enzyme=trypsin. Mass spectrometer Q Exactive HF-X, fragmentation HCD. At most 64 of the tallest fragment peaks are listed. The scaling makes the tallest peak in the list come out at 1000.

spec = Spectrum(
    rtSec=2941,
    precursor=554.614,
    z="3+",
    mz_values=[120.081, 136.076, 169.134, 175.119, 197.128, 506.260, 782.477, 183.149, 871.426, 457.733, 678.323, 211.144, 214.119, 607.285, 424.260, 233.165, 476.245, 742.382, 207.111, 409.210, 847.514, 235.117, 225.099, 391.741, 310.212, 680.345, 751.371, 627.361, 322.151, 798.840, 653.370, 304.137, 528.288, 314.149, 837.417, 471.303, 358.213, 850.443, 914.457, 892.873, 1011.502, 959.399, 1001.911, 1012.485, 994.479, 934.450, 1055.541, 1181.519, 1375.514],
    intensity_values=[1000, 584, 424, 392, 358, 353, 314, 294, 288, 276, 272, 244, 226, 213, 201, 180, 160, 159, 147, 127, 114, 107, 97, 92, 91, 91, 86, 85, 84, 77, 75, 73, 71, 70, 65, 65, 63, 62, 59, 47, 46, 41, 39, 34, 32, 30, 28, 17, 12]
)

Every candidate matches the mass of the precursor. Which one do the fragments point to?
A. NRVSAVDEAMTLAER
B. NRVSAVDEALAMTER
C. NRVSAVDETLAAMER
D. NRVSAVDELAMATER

Candidate D: NRVSAVDELAMATER.

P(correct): 0.98
Annotated peaks:
| m/z | ion |
|---|---|
| 175.119 | y(1)+ |
| 871.426 | b(8)+ |
| 678.323 | y(6)+ |
| 607.285 | y(5)+ |
| 476.245 | y(4)+ |
| 742.382 | b(7)+ |
| 627.361 | b(6)+ |
| 528.288 | b(5)+ |
| 1055.541 | b(10)+ |